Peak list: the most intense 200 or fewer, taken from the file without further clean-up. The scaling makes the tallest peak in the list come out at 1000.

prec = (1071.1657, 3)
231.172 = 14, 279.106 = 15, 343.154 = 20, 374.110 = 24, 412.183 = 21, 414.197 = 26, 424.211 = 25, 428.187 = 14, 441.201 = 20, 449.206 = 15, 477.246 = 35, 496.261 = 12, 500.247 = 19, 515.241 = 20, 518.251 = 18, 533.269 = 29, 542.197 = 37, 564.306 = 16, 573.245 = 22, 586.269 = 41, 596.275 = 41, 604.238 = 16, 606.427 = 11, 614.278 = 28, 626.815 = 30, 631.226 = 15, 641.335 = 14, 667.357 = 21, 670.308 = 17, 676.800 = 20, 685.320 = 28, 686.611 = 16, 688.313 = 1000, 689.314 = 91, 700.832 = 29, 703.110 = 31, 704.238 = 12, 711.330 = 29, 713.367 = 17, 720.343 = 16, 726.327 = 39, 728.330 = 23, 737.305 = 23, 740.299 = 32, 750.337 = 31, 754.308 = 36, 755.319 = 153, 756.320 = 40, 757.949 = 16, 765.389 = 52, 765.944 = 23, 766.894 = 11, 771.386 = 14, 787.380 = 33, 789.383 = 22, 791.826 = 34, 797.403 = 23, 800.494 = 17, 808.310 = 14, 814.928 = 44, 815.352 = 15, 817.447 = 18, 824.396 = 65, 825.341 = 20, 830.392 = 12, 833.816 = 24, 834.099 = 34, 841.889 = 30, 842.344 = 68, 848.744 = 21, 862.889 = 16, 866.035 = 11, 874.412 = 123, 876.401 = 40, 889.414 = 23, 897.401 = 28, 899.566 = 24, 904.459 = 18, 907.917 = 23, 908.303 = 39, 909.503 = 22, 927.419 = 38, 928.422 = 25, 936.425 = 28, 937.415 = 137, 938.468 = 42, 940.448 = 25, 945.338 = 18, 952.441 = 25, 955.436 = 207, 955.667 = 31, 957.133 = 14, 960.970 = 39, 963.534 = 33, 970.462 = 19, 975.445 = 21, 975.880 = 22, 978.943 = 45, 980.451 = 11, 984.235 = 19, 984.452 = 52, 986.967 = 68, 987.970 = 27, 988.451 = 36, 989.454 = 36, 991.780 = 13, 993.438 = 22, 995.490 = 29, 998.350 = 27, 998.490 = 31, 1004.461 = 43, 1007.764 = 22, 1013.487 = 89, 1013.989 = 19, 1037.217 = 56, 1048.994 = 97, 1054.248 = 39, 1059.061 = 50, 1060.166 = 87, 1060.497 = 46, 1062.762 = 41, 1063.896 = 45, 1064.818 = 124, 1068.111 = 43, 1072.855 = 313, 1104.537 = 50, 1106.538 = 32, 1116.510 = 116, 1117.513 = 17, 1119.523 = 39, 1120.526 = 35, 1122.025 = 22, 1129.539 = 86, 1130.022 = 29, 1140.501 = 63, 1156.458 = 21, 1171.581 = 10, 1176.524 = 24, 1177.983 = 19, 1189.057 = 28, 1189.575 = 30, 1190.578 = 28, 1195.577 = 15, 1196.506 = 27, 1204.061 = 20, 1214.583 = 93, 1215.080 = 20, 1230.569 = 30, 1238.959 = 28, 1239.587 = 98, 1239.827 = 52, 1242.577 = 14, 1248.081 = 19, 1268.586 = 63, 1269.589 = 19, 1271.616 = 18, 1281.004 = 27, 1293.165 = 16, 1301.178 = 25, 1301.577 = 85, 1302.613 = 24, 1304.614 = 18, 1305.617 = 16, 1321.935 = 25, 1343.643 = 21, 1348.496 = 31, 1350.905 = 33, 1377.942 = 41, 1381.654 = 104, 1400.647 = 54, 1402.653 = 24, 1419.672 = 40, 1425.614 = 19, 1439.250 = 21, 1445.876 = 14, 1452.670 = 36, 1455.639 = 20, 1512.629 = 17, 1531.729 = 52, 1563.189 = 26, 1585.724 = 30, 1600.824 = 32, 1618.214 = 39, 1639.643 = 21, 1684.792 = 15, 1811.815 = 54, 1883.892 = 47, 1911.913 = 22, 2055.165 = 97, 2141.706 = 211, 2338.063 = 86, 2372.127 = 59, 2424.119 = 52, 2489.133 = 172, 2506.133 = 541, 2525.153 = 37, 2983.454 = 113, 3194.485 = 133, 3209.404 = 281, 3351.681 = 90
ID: (pyro)-QKQEEESLGQVTDQVEVNAQNSVPDEEAK (confidence 99%)
Molecular formula: C132H211N37O56; Monoisotopic mass: 3210.4800 Da; Bond coverage: 15 of 28; Protein match: Caldesmon (CALD1, Q05682); Protein's organism: Homo sapiens; Precursor neutral mass: 3210.475 Da; Order taken from the database: Q1-E6, G9-Q10, Q14-V15, N18-A19, P24-K29
Annotation:
int(EVNA)	414.197
int(NAQN)	428.187
int(KQEE)	515.241
y5-18	573.245
y6-18	670.308
y6	688.313
y6 13C	689.314
y13^2	700.832
b13^2	728.330
b6-18	737.305
b6	755.319
b6 13C	756.320
y7	787.380
b15^2	841.889
b7	842.344
y8	874.412
b16-18^2	897.401
y17-18^2	927.419
y17^2	936.425
b8-18	937.415
b8	955.436
y18^2	986.967
y9	988.451
y9 13C	989.454
b18-17^2	1004.461
y10	1116.510
y10 13C	1117.513
b10	1140.501
b22-18^2	1204.061
b11	1239.587
y12	1301.577
b24-17^2	1302.613
y13	1400.647
b13	1455.639
b16	1811.815
b21	2338.063
b23-18	2506.133

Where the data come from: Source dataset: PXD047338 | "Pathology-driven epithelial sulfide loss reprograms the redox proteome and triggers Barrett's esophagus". The specimen is from Homo sapiens. Conditions of this sample: material: esophageal biopsy. Proteins were digested with trypsin. The measurements were made on timsTOF Pro 2.